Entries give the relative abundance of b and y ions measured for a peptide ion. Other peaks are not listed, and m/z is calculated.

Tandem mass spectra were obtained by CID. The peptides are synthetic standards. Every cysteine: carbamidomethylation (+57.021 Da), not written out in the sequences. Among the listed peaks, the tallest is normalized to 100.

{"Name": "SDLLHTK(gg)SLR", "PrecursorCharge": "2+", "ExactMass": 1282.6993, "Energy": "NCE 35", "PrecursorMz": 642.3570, "peak_mz": [203.066,288.203,316.150,375.235,428.243,429.234,484.785,541.327,555.301,566.293,598.841,617.373,667.341,718.421,855.480,909.479,968.564,996.511,1081.648,1109.595], "abundance": [2,7,31,19,67,7,26,92,6,29,6,33,11,92,100,11,14,3,2,7], "label": ["b2","y2","b3","y3","y6++","b4","y7++","y8++","b9++","b5","y9++","y4","b6","y5","y6","b7","y7","b8","y8","b9"]}

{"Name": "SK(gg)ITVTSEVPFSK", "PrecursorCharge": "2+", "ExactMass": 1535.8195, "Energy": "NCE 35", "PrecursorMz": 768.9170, "peak_mz": [234.145,330.177,372.716,381.213,397.208,443.261,478.266,480.753,497.266,530.288,544.309,547.790,577.334,578.814,604.332,643.377,652.348,695.864,706.377,725.401,744.425,793.409,831.457,894.457,960.500,993.525,1059.568,1094.573,1156.621,1207.657,1303.689,1390.721], "abundance": [3,20,2,2,2,34,100,1,9,4,15,2,19,5,4,36,1,4,8,6,16,23,7,65,9,24,80,68,2,50,2,4], "label": ["y2","b2","b6++","y3","y7++","b3","y4","b8++","y9++","b9++","b4","y10++","y5","b10++","y11++","b5","b11++","b12++","y6","y12++","b6","y7","b7","y8","b8","y9","b9","y10","b10","y11","b11","b12"]}

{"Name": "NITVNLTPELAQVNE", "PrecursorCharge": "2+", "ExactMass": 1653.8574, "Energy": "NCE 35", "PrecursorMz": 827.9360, "peak_mz": [262.103,361.172,428.250,489.230,542.293,560.267,655.377,673.352,756.425,802.394,853.478,899.447,982.520,1000.495,1095.604,1113.579,1166.642,1227.622,1294.700,1326.690,1393.769], "abundance": [3,3,2,8,2,7,36,8,62,10,4,100,5,62,6,5,10,14,7,1,14], "label": ["y2","y3","b4","y4","b5","y5","b6","y6","b7","y7","b8","y8","b9","y9","b10","y10","b11","y11","b12","y12","b13"]}

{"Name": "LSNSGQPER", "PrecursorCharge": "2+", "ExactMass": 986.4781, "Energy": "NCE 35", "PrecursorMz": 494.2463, "peak_mz": [175.119,201.123,304.162,315.166,337.167,394.188,401.214,402.198,437.704,459.220,529.273,586.294,587.278,673.326,684.331,787.369,813.374,874.401], "abundance": [4,12,1,4,1,27,100,29,7,10,14,44,40,27,1,38,4,12], "label": ["y1","b2","y2","b3","y6++","y7++","y3","b4","y8++","b5","y4","y5","b6","y6","b7","y7","b8","y8"]}

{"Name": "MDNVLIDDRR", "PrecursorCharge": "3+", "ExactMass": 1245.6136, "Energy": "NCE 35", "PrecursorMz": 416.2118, "peak_mz": [166.114,175.119,223.627,247.075,281.141,331.220,337.683,361.118,394.225,443.759,446.247,460.186,500.780,558.294,573.270,801.381], "abundance": [5,2,17,8,1,5,5,3,25,9,1,3,45,100,1,2], "label": ["y2++","y1","y3++","b2","y4++","y2","y5++","b3","y6++","y7++","y3","b4","y8++","y9++","b5","b7"]}

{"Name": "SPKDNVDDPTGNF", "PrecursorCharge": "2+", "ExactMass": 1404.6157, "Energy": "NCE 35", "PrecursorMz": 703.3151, "peak_mz": [280.129,313.187,337.151,428.214,438.198,484.720,535.251,542.257,563.754,611.273,620.776,641.325,650.278,659.799,756.352,765.305,864.373,871.379,968.432,978.416,1069.480,1093.443,1126.501,1221.538,1240.544], "abundance": [4,3,5,4,3,3,90,7,2,16,46,34,31,9,37,21,9,100,3,5,21,6,16,2,1], "label": ["y2","b3","y3","b4","y4","b9++","y5","b5","b11++","y11++","b12++","b6","y6","y12++","b7","y7","y8","b8","b9","y9","b10","y10","b11","y11","b12"]}

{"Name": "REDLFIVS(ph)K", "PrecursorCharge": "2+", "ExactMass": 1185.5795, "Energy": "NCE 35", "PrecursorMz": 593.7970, "peak_mz": [286.151,314.111,331.169,337.170,387.711,393.712,401.178,413.180,437.245,451.225,514.262,515.746,520.744,526.264,661.330,673.332,774.414,786.416,873.483,901.443,1030.486,1040.481], "abundance": [12,22,6,2,4,1,72,10,4,3,35,15,11,34,42,24,71,39,100,12,5,5], "label": ["b2","y2","b5++","y5++","b6++","y6++","b3","y3","b7++","y7++","b4","y8++","b8++","y4","b5","y5","b6","y6","b7","y7","y8","b8"]}

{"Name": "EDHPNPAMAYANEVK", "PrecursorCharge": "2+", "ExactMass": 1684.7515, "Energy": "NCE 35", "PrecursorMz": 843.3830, "peak_mz": [382.136,489.267,547.271,560.304,593.231,652.819,721.348,723.367,761.321,770.330,778.862,794.404,892.362,925.445,963.399,1093.535,1126.462,1197.499,1207.578,1304.630,1440.585,1441.689,1539.653], "abundance": [26,9,4,13,13,30,91,17,9,9,39,22,9,9,9,61,9,4,13,100,9,13,9], "label": ["b3","y4","y10++","y5","b5","y12++","y13++","y6","b7","b14++","y14++","y7","b8","y8","b9","y10","b10","b11","y11","y12","b13","y13","b14"]}

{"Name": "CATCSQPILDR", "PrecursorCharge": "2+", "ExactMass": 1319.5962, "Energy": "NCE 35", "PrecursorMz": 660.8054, "peak_mz": [232.075,290.146,333.123,371.216,403.230,493.153,494.748,516.314,545.271,580.185,580.790,613.367,708.244,741.425,805.297,828.457,918.381,988.488,1031.465,1089.536,1146.492,1160.573], "abundance": [9,14,10,1,22,5,2,4,10,5,5,100,25,16,1,29,13,30,12,33,5,1], "label": ["b2","y2","b3","y6++","y3","b4","y8++","y4","y9++","b5","y10++","y5","b6","y6","b7","y7","b8","y8","b9","y9","b10","y10"]}

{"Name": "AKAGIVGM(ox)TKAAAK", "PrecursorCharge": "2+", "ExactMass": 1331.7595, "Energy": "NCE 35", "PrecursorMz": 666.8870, "peak_mz": [200.139,218.150,271.176,289.187,328.198,360.224,372.707,423.231,441.282,446.750,487.279,488.319,503.292,522.797,531.802,540.350,558.316,567.321,589.367,593.834,597.372,631.368,736.402,744.407,793.424,845.455,892.492,973.550,1005.576,1044.587,1062.598,1115.624,1133.635,1186.661], "abundance": [5,3,3,4,3,10,2,2,25,4,2,5,2,8,11,39,14,100,8,35,7,11,5,6,63,5,72,15,6,7,23,19,25,11], "label": ["b2","y2","b3","y3","b4","y4","b8++","b9++","b5","y9++","b10++","y5","y10++","b11++","y11++","b6","b12++","y12++","y6","b13++","b7","y13++","y7","b8","y8","b9","y9","b10","y10","b11","y11","b12","y12","b13"]}

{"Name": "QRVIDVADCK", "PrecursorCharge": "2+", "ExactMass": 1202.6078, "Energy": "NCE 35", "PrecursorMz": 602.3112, "peak_mz": [307.143,422.170,493.208,497.319,529.258,538.282,592.276,612.346,707.303,711.415,782.452,897.479,919.455,1057.510,1075.556], "abundance": [66,6,10,6,4,2,42,52,6,10,12,100,4,8,2], "label": ["y2","y3","y4","b4","b9++","y9++","y5","b5","y6","b6","b7","b8","y8","b9","y9"]}

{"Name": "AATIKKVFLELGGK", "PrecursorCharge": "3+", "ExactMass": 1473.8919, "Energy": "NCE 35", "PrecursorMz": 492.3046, "peak_mz": [143.081,187.624,204.134,243.158,244.129,261.156,308.687,356.739,357.213,374.240,382.221,430.274,431.755,485.308,486.816,495.803,503.282,551.337,559.850,607.879,613.403,616.366,664.900,666.916,702.435,712.472,763.435,859.540,862.503,972.624,990.598], "abundance": [1,6,1,3,7,12,1,7,4,25,7,7,4,3,20,3,35,6,54,4,12,100,9,84,16,9,29,3,10,3,9], "label": ["b2","y4++","y2","b5++","b3","y3","y6++","b7++","b4","y4","y7++","b8++","y8++","b5","b9++","y9++","y5","b10++","y10++","b11++","b6","y6","b13++","y12++","y13++","b7","y7","b8","y8","b9","y9"]}

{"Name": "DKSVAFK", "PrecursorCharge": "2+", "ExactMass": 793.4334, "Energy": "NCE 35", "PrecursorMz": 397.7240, "peak_mz": [147.113,244.129,276.163,294.181,331.161,340.211,365.218,430.230,464.287,501.267,551.319,648.335,679.414], "abundance": [7,12,2,9,27,95,10,3,15,3,100,11,2], "label": ["y1","b2","y5++","y2","b3","y6++","y3","b4","y4","b5","y5","b6","y6"]}

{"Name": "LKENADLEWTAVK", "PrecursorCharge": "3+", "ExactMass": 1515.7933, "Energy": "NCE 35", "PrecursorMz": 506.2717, "peak_mz": [147.113,159.113,242.186,243.140,246.181,302.676,317.218,336.172,367.198,371.229,392.714,418.266,423.740,457.235,481.253,485.272,550.275,556.309,600.798,604.345,636.317,638.314,671.336,685.851,702.362,733.388,784.420,846.472,913.463,961.499], "abundance": [2,1,6,4,5,17,9,20,8,3,17,24,21,49,5,3,11,6,5,100,8,4,24,22,11,47,12,10,9,2], "label": ["y1","y3++","b2","b4++","y2","y5++","y3","b6++","y6++","b3","b7++","y4","y7++","b8++","y8++","b4","b9++","b5","b10++","y5","b11++","y11++","b6","b12++","y12++","y6","b7","y7","b8","y8"]}